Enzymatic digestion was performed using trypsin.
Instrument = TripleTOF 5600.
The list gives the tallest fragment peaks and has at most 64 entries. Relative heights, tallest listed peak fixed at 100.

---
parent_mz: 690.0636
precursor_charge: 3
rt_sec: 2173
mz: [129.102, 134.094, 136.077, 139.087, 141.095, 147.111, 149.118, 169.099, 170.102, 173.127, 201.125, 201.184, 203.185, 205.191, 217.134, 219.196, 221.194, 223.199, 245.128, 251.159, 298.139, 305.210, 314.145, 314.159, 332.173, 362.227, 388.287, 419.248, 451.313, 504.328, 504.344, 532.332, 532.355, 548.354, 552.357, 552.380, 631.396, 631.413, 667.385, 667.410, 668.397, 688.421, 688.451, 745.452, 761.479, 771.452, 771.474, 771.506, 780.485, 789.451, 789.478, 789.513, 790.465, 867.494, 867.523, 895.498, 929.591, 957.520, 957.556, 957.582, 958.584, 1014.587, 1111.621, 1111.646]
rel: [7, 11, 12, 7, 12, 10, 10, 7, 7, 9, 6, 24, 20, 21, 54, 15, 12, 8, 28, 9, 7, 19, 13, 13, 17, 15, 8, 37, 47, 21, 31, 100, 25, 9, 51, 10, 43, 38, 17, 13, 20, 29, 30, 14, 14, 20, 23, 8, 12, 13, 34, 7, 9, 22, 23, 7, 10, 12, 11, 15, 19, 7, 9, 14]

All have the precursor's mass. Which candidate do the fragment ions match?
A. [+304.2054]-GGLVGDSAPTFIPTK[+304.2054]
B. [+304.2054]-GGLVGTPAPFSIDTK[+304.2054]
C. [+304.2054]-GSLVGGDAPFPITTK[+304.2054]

(B)

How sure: 99%
Annotation: [(451.313, "y1 +K[+304.2054]"), (552.357, "y2 +T"), (667.385, "y3 +D"), (780.485, "y4 +I"), (867.523, "y5 +S"), (1014.587, "y6 +F"), (1111.621, "y7 +P"), (362.227, "b1 +[+304.2054]-G"), (419.248, "b2 +G"), (532.332, "b3 +L"), (631.413, "b4 +V"), (688.421, "b5 +G"), (789.478, "b6 +T"), (957.556, "b8 +PA"), (771.474, "b6-H2O"), (504.344, "a3"), (761.479, "a6"), (305.210, "cleaved tag")]